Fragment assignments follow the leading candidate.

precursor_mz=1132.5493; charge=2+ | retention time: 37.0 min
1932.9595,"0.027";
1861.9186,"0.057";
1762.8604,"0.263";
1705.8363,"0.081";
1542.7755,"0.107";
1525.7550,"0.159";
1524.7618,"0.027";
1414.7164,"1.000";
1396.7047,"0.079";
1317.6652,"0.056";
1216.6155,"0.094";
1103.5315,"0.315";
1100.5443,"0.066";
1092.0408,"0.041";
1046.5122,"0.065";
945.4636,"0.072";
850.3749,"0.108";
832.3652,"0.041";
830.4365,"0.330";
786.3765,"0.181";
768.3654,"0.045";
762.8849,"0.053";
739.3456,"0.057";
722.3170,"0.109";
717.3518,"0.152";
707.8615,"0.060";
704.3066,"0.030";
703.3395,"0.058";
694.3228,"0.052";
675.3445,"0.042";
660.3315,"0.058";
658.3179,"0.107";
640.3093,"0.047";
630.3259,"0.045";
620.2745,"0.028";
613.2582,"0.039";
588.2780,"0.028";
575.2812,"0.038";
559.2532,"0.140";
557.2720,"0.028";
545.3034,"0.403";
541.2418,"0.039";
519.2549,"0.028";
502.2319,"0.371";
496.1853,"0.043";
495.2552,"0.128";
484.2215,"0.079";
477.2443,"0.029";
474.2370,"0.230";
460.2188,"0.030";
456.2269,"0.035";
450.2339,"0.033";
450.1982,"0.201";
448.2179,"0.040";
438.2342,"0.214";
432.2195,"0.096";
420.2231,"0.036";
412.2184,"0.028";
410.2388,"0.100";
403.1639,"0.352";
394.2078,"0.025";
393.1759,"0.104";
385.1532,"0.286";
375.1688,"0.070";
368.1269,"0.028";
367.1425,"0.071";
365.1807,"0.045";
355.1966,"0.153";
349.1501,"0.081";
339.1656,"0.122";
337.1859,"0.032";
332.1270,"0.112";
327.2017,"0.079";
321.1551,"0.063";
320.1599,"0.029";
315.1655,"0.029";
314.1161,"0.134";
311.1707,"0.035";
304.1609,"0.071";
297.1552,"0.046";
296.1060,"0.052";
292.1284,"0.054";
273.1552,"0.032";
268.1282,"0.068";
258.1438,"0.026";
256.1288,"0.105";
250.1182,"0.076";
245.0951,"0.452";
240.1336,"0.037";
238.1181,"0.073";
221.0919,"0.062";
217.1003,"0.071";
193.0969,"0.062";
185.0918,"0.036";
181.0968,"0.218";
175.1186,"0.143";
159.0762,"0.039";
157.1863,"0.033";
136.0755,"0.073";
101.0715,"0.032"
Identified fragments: y1 (175.12) | y2 (304.16) | y3 (432.22) | y4 (545.30) | y5 (660.33) | y6 (717.35) | y7 (830.44) | y8 (945.46) | y9 (1046.51) | y10 (1103.53) | y11 (1216.62) | y12 (1317.67) | y13 (1414.72) | y13(2+) (707.86) | y14 (1542.78) | y15 (1705.84) | y16 (1762.86) | y17 (1861.92) | y18 (1932.96) | b2 (245.10) | b3 (332.13) | b4 (403.16) | b5 (502.23) | b6 (559.25) | b7 (722.32) | b8 (850.37) | y13-H2O (1396.70) | y14-H2O (1524.76) | y14-NH3 (1525.76) | y14-H2O(2+) (762.88) | b2-CH4SO (181.10) | b3-CH4SO (268.13) | b3-H2O (314.12) | b4-CH4SO (339.17) | b4-H2O (385.15) | b5-CH4SO (438.23) | b5-H2O (484.22) | b6-CH4SO (495.26) | b6-H2O (541.24) | b7-CH4SO (658.32) | b7-H2O (704.31) | b8-CH4SO (786.38) | b8-H2O (832.37) | a2 (217.10) | a4 (375.17) | a5 (474.24) | a7 (694.32) | precursor-CH4SO(2+) (1100.54) | internal-SA (159.08) | internal-PS (185.09) | internal-GY-CO (193.10) | internal-GY (221.09) | internal-PSA-H2O (238.12) | internal-SAV-H2O (240.13) | internal-PSA (256.13) | internal-SAV (258.14) | internal-YQ (292.13) | internal-SAVG (315.17) | internal-VGY (320.16) | internal-GYQ (349.15) | internal-PSAV (355.20) | internal-PSAVG (412.22) | internal-VGYQ (448.22) | internal-PSAVGY (575.28) | immonium Q (101.07) | immonium Y (136.08)
Shortlist:
#1 M(+15.99)PSAVGYQPTLGTDLGDLQER (confidence 0.99)
Calculated mass: 2263.0791 Da
Precursor mass error: +2.2 ppm
Organism: Oceanidesulfovibrio marinus
Order taken from the database: M1-P2

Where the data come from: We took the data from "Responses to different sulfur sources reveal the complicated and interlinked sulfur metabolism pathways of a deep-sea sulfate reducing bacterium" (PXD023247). Derived from Oceanidesulfovibrio marinus. The sample: run type: fraction series; strain: CS1; material: cells. Digestion protease: trypsin. MS instrument: Q Exactive Plus | fragmentation: HCD.